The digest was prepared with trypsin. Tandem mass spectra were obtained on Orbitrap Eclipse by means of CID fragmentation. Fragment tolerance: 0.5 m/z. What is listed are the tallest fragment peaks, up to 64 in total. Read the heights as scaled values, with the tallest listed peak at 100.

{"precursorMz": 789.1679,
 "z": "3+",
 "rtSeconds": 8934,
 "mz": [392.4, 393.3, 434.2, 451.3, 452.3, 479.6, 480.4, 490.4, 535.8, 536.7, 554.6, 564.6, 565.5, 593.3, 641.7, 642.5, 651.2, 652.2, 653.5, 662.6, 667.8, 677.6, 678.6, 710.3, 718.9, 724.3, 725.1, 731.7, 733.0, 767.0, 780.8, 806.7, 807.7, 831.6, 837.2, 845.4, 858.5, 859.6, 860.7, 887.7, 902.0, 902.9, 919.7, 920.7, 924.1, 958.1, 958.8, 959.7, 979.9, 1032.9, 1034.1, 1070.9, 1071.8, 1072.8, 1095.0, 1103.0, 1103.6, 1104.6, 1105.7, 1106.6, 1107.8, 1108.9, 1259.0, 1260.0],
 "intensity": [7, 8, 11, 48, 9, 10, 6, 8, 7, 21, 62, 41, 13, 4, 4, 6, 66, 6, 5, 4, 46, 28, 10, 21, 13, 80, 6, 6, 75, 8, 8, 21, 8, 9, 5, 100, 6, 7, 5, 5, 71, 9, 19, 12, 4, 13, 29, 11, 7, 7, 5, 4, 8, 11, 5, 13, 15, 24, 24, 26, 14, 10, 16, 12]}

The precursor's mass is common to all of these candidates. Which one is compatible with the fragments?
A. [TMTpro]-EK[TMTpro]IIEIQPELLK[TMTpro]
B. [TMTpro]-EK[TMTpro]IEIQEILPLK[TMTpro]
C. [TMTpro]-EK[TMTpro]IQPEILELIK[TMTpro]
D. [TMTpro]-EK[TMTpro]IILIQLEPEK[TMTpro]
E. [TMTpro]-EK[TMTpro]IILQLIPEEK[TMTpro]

C, that is, [TMTpro]-EK[TMTpro]IQPEILELIK[TMTpro]. Tally of matched b and y ions: 14 for A, 10 for B, 18 for C, 11 for D and 11 for E.

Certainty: very strong, 99%
Identified fragments:
mz,ion
451.3,y1
452.3,y1 iso1
490.4,b3^2+
554.6,b4^2+
564.6,y2
565.5,y2 iso1
667.8,b6^2+
677.6,y3
678.6,y3 iso1
724.3,b7^2+
780.8,b8^2+
806.7,y4
807.7,y4 iso1
845.4,b9^2+
902.0,b10^2+
919.7,y5
920.7,y5 iso1
1032.9,y6
1034.1,y6 iso1
1259.0,y8
1260.0,y8 iso1